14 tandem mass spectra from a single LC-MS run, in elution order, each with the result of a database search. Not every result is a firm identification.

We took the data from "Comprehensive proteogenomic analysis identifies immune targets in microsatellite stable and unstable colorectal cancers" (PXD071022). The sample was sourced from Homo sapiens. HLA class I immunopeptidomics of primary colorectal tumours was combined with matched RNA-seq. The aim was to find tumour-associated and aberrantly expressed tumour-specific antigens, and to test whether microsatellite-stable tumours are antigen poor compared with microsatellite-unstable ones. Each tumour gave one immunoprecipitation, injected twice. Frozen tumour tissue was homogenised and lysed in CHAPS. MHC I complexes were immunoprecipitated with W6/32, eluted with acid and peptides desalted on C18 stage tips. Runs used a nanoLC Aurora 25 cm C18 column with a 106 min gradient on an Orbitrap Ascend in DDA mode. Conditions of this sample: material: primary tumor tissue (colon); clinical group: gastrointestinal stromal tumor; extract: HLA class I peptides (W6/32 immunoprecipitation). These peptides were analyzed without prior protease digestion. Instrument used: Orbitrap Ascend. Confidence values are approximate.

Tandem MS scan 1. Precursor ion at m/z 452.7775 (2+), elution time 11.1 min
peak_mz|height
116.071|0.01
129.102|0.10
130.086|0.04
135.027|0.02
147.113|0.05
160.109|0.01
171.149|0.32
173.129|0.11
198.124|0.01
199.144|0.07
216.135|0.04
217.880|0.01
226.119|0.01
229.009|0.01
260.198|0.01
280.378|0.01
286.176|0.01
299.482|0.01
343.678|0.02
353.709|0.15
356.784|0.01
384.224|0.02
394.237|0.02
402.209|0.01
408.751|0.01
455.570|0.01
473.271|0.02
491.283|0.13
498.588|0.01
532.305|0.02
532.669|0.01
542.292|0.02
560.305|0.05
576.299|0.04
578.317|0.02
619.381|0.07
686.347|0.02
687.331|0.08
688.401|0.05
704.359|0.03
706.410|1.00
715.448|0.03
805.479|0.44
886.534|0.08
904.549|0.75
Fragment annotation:
mz,ion
147.11,y1 +K
260.20,y2 +L
491.28,y5 +SGS
619.38,y6 +K
706.41,y7 +S
353.71,y7(2+)
805.48,y8 +V
199.14,b2 +VV
286.18,b3 +S
129.10,y1-H2O
130.09,y1-NH3
473.27,y5-H2O
688.40,y7-H2O
394.24,y8-H2O(2+)
171.15,a2
904.55,prec
198.12,internal SK-H2O
216.14,internal SK
Top candidate: VVSKSGSLK
Assignment confidence: firm
Other contenders: none
Monoisotopic mass: 903.5389 Da
Error: +1.7 ppm
Species: Homo sapiens
Order not shown by the fragments: S5-S7

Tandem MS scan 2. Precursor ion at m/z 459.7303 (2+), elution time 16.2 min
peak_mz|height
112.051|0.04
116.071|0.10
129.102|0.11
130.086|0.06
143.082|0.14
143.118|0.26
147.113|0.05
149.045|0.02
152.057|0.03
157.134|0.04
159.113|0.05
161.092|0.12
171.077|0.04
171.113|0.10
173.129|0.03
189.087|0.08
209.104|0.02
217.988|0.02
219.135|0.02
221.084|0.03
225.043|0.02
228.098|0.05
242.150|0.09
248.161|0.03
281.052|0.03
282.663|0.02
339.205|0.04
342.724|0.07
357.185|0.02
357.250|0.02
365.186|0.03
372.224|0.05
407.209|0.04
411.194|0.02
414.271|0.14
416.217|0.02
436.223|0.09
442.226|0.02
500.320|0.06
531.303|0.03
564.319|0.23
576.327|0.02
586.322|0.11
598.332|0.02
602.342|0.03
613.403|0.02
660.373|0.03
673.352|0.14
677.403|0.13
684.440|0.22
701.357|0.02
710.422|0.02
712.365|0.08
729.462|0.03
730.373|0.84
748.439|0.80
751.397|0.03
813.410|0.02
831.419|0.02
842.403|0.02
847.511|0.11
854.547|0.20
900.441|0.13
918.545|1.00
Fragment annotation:
mz,ion
147.11,y1 +K
357.25,y3 +PI
414.27,y4 +G
586.32,y6 +GD
673.35,y7 +S
730.37,y8 +G
831.42,y9 +T
416.22,y9(2+)
189.09,b2 +ST
129.10,y1-H2O
130.09,y1-NH3
712.37,y8-H2O
813.41,y9-H2O
407.21,y9-H2O(2+)
171.08,b2-H2O
228.10,b3-H2O
161.09,a2
Top candidate: STGSGDGPIK
Assignment confidence: firm
Other contenders: none
Monoisotopic mass: 917.4454 Da
Error: +0.7 ppm
Species: Homo sapiens
Order not shown by the fragments: G5-D6, P8-I9

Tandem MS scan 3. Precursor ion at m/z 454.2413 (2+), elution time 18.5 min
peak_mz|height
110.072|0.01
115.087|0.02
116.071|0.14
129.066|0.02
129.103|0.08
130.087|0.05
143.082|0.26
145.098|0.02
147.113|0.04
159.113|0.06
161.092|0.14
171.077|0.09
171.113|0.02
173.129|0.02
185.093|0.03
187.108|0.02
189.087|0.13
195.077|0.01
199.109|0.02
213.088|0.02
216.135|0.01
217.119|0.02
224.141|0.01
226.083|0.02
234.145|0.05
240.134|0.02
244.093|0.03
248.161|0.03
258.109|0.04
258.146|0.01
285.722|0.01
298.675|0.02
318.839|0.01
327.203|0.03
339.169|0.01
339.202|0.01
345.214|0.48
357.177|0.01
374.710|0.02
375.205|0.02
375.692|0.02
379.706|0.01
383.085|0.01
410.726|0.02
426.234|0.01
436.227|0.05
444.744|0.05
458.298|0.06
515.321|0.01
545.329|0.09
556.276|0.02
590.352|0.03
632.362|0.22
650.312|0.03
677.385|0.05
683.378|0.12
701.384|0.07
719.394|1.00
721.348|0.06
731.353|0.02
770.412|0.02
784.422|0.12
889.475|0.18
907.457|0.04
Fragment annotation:
mz,ion
147.11,y1 +K
248.16,y2 +T
345.21,y3 +P
545.33,y5 +LS
632.36,y6 +S
719.39,y7 +S
189.09,b2 +TS
129.10,y1-H2O
130.09,y1-NH3
327.20,y3-H2O
701.38,y7-H2O
171.08,b2-H2O
258.11,b3-H2O
161.09,a2
171.11,internal PT-CO
185.09,internal SP
199.11,internal PT
Top candidate: TSSSLSPTK
Assignment confidence: good
Other contenders: none
Monoisotopic mass: 906.4658 Da
Error: +2.4 ppm
Species: Homo sapiens
Order not shown by the fragments: T1-S2, L5-S6

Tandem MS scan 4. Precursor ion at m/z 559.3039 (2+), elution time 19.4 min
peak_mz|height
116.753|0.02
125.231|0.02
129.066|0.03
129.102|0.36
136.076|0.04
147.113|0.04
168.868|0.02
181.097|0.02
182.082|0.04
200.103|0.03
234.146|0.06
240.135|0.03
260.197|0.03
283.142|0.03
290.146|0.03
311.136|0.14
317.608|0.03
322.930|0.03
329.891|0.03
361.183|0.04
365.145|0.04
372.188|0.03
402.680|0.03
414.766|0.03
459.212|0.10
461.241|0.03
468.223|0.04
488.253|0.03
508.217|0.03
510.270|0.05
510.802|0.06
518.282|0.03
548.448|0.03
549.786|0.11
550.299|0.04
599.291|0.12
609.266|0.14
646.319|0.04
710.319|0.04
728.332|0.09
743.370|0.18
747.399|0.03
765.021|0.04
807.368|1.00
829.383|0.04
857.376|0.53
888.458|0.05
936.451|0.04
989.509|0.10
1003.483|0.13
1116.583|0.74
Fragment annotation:
mz,ion
147.11,y1 +K
234.15,y2 +S
888.46,y7
989.51,y8 +T
747.40,b6
129.10,y1-H2O
743.37,y6-NH3
372.19,y6-NH3(2+)
550.30,prec-H2O(2+)
Top candidate: KTQEIFHSK
Assignment confidence: good
Other contenders: none
Monoisotopic mass: 1116.5928 Da
Error: +0.4 ppm
Species: Homo sapiens
Order not shown by the fragments: Q3-F6

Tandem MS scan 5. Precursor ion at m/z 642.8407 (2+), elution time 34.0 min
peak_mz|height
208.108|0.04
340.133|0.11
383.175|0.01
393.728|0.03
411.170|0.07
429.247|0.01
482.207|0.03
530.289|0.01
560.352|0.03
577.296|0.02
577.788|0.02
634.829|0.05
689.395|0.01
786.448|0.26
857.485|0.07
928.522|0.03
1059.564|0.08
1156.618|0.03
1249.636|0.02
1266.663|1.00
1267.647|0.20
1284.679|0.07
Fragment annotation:
mz,ion
560.35,y5
689.40,y6 +E
786.45,y7 +P
393.73,y7(2+)
857.49,y8 +A
429.25,y8(2+)
928.52,y9 +A
1059.56,y10 +M
530.29,y10(2+)
1156.62,y11 +P
577.30,b11(2+)
208.11,b2-H2O
340.13,b3-NH3
411.17,b4-NH3
482.21,b5-NH3
1284.68,prec
Top candidate: QPMAAPEGKRSL
Assignment confidence: firm
Other contenders: none
Monoisotopic mass: 1283.6656 Da
Error: +1.0 ppm
Species: Homo sapiens
Order not shown by the fragments: G8-S11

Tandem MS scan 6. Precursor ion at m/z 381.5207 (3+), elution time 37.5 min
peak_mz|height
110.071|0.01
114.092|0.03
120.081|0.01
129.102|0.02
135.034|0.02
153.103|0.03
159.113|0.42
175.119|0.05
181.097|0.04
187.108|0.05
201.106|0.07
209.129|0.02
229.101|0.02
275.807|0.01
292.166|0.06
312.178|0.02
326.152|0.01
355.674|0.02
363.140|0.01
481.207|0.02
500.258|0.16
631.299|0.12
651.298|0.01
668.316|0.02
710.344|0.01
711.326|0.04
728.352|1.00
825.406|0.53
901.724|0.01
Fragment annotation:
mz,ion
175.12,y1 +R
312.18,y2 +H
500.26,y4 +ST
631.30,y5 +M
728.35,y6 +P
825.41,y7 +P
275.81,y7(3+)
187.11,b2 +SV
710.34,y6-H2O
711.33,y6-NH3
355.67,y6-H2O(2+)
159.11,a2
201.11,internal MP-CO
229.10,internal MP
326.15,internal MPP
651.30,internal PPMSTH
110.07,imm(H)
Top candidate: SVMPPMSTHR
Assignment confidence: firm
Other contenders: none
Monoisotopic mass: 1141.5372 Da
Error: +2.7 ppm
Species: Homo sapiens
Order not shown by the fragments: S1-V2, S7-T8

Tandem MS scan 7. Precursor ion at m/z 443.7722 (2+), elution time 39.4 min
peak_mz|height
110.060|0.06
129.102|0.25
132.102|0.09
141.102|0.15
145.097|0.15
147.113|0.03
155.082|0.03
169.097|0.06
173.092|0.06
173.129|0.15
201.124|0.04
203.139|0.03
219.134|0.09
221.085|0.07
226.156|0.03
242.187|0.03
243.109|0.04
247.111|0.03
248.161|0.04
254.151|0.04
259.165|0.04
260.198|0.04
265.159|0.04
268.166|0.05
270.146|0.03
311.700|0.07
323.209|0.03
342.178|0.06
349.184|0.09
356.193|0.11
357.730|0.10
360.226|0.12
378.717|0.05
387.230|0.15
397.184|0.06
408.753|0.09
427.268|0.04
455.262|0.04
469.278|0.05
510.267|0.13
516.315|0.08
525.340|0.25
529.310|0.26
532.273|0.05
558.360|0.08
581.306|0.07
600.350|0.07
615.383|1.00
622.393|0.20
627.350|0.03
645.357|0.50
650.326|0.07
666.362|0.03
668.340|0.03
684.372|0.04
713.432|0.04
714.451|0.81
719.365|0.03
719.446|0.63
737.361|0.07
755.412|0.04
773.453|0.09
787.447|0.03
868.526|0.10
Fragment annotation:
mz,ion
147.11,y1 +K
260.20,y2 +I
558.36,y5 +GQI
615.38,y6 +G
714.45,y7 +V
357.73,y7(2+)
173.09,b2 +AT
627.35,b7
129.10,y1-H2O
242.19,y2-H2O
155.08,b2-H2O
254.15,b3-H2O
145.10,a2
243.11,internal GGQ
342.18,internal VGGQ
356.19,internal GGQI
Top candidate: ATVGGQIIK
Assignment confidence: firm
Other contenders: none
Monoisotopic mass: 885.5284 Da
Error: +1.7 ppm
Species: Homo sapiens
Order not shown by the fragments: A1-T2, G5-I7

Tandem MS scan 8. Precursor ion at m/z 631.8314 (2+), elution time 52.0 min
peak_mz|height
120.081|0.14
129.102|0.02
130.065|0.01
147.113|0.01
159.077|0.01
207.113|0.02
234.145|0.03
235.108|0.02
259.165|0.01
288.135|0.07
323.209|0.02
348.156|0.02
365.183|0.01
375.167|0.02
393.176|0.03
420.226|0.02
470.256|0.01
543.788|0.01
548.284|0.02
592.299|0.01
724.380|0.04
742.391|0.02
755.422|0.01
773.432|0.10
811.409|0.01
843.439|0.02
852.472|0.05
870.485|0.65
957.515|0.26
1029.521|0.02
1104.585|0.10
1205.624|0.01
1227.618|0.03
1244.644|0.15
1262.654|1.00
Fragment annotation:
mz,ion
147.11,y1 +K
234.15,y2 +S
420.23,y3 +W
548.28,y4 +Q
773.43,y6 +PK
870.49,y7 +P
957.52,y8 +S
1104.59,y9 +F
1205.62,y10 +T
159.08,b2 +GT
393.18,b4 +FS
843.44,b8
1029.52,b9 +W
129.10,y1-H2O
755.42,y6-H2O
852.47,y7-H2O
470.26,y8-H2O(2+)
543.79,y9-H2O(2+)
288.14,b3-H2O
375.17,b4-H2O
365.18,a4
1262.65,prec
207.11,internal FS-CO
235.11,internal FS
323.21,internal PPK
724.38,internal PPKQWS
120.08,imm(F)
Top candidate: GTFSPPKQWSK
Assignment confidence: firm
Other contenders: none
Monoisotopic mass: 1261.6455 Da
Error: +2.2 ppm
Species: Homo sapiens
Order not shown by the fragments: P6-K7

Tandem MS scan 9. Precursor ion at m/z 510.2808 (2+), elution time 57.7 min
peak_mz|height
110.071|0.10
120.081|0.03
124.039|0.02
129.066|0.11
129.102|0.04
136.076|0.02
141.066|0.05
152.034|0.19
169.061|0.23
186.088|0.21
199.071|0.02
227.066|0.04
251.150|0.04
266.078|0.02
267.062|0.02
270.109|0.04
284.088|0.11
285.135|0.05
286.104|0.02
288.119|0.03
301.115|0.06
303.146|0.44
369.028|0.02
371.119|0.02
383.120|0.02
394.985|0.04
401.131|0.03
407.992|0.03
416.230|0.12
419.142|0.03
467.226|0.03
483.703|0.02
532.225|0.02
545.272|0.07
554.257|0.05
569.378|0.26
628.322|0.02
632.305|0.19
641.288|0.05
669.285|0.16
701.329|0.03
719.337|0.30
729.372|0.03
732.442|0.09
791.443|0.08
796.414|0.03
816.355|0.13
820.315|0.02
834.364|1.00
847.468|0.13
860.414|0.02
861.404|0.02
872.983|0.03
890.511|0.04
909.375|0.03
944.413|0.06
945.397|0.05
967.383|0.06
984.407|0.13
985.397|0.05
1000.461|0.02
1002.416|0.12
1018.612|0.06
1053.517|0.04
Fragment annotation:
mz,ion
569.38,y5
732.44,y6 +Y
847.47,y7 +D
288.12,b3 +ATD
270.11,b3-H2O
136.08,imm(Y)
Top candidate: ATDYPLIAR
Assignment confidence: good
Other contenders: none
Monoisotopic mass: 1018.5447 Da
Error: +2.3 ppm
Species: Homo sapiens
Order not shown by the fragments: A1-T2, P5-R9
Looks chimeric with: GQDSSEIHF (2+), giving b2 186.09, b3 301.12, y2 303.15, y3 416.23, y4 545.27, y5 632.31, y6 719.34, y7 834.36

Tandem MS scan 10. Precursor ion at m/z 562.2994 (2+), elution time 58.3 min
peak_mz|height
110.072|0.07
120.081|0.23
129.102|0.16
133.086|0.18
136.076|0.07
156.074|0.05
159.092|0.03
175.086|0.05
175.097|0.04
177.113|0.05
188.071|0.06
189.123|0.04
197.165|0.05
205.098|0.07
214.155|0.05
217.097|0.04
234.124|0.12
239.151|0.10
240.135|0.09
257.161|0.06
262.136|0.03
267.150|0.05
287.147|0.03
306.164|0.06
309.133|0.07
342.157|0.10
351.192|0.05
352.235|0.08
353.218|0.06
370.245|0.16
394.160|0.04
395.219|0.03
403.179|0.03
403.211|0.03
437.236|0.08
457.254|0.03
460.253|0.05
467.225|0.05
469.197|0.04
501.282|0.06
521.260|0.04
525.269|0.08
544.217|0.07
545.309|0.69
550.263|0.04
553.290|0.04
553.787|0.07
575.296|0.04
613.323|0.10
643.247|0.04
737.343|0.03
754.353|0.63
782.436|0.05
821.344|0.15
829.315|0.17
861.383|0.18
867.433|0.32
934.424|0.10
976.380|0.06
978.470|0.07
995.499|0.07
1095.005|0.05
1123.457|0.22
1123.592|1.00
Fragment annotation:
mz,ion
205.10,y1 +W
342.16,y2 +H
544.22,y4 +SD
754.35,y6 +PI
867.43,y7 +I
995.50,y8 +Q
257.16,b2 +KQ
370.25,b3 +I
782.44,b7
460.25,b8(2+) +H
978.47,y8-NH3
239.15,b2-H2O
240.14,b2-NH3
352.24,b3-H2O
353.22,b3-NH3
553.29,prec-H2O(2+)
553.79,prec-NH3(2+)
1123.59,prec
550.26,internal PISDH
110.07,imm(H)
159.09,imm(W)
Top candidate: KQIPISDHW
Assignment confidence: firm
Other contenders: none
Monoisotopic mass: 1122.5822 Da
Error: +1.8 ppm
Order not shown by the fragments: P4-I5, S6-D7

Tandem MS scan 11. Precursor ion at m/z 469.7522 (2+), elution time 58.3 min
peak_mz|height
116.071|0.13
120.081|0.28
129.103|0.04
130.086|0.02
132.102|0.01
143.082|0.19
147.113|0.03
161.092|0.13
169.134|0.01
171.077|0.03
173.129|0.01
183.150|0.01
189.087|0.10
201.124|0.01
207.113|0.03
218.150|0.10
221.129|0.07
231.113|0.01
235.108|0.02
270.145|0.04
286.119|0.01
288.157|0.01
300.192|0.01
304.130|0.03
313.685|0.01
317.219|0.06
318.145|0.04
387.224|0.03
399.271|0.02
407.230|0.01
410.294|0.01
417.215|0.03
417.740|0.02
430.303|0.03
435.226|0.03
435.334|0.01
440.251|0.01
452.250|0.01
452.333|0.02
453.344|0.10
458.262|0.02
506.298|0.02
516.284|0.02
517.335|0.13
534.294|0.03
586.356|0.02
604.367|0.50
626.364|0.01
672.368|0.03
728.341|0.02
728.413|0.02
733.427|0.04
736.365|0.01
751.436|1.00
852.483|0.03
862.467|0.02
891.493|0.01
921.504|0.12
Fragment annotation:
mz,ion
132.10,y1 +L
736.37,b8
Top candidate: GPSPVSPNAL
Assignment confidence: tentative
Other contenders: SLSVGQPPGP - speculative
The fragments do not clearly separate these candidates.

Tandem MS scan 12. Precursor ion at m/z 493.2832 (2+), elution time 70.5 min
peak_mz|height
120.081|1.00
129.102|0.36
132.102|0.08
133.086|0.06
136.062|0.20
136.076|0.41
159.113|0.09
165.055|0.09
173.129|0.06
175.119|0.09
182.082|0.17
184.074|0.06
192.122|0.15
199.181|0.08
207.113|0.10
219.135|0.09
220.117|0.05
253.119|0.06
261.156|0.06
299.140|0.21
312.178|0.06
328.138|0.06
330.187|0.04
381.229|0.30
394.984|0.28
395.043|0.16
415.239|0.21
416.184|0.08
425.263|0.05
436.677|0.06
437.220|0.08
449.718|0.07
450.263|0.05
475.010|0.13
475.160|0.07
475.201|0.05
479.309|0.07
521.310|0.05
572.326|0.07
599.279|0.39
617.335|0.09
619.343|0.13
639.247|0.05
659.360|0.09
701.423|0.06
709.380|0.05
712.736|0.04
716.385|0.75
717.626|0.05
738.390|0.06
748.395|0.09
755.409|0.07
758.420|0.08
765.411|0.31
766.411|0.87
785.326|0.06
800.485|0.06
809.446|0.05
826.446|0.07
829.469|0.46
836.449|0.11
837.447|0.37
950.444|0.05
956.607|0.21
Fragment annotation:
mz,ion
175.12,y1 +R
312.18,y2 +H
425.26,y3 +I
572.33,y4 +F
659.36,y5 +S
330.19,y5(2+)
716.39,y6 +G
829.47,y7 +L
415.24,y7(2+)
129.10,a2
120.08,imm(F)
Top candidate: GVLGSFIHR
Assignment confidence: firm
Other contenders: none
Monoisotopic mass: 984.5505 Da
Error: +1.4 ppm
Species: Homo sapiens
Order not shown by the fragments: G1-V2

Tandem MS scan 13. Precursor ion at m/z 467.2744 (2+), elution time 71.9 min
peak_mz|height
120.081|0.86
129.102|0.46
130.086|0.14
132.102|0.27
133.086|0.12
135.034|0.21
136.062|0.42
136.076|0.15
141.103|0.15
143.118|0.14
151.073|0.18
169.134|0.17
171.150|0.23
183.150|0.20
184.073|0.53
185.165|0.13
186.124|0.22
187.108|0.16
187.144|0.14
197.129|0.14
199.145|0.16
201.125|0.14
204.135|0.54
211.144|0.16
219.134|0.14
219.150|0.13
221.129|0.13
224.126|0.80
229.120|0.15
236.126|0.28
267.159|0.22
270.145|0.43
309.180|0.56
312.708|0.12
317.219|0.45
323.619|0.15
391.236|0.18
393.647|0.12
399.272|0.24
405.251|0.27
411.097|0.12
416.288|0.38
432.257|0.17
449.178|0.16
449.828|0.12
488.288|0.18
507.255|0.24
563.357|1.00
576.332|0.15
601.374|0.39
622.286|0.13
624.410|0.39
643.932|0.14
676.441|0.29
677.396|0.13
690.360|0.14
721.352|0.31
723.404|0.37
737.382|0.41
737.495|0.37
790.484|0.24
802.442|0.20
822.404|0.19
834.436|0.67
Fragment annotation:
mz,ion
132.10,y1 +L
723.40,y7
211.14,b2 +IP
405.25,b4 +PP
601.37,b6 +PV
802.44,b8 +SN
229.12,y2-NH3
183.15,a2
Top candidate: IPPPPVSNL
Assignment confidence: good
Other contenders: none
Monoisotopic mass: 932.5331 Da
Error: +1.2 ppm
Species: Homo sapiens
Order not shown by the fragments: I1-P2, P5-V6, S7-N8

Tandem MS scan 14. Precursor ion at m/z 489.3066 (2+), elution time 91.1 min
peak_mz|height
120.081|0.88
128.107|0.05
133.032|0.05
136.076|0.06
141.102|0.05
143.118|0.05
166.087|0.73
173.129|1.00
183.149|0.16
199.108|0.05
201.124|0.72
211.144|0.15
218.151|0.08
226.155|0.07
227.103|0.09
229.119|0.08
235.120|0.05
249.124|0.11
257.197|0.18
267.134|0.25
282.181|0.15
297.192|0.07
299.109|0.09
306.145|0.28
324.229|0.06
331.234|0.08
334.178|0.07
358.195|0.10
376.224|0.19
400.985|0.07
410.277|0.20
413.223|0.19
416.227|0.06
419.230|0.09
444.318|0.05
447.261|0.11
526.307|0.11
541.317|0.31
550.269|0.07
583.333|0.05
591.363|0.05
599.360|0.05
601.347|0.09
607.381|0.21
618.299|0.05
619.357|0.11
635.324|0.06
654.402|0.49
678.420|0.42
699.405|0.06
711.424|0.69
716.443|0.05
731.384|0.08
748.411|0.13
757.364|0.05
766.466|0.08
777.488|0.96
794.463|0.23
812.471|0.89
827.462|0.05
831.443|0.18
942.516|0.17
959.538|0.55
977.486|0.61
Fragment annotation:
mz,ion
218.15,y2 +AK
331.23,y3 +I
444.32,y4 +L
607.38,y5 +Y
678.42,y6 +A
777.49,y7 +V
201.12,b2 +SI
282.18,b3-H2O
173.13,a2
334.18,internal VAY
447.26,internal IVAY
136.08,imm(Y)
Top candidate: SIVAYLIAK
Assignment confidence: firm
Other contenders: none
Monoisotopic mass: 976.5957 Da
Error: +3.0 ppm
Species: Homo sapiens
Order not shown by the fragments: S1-I2, A8-K9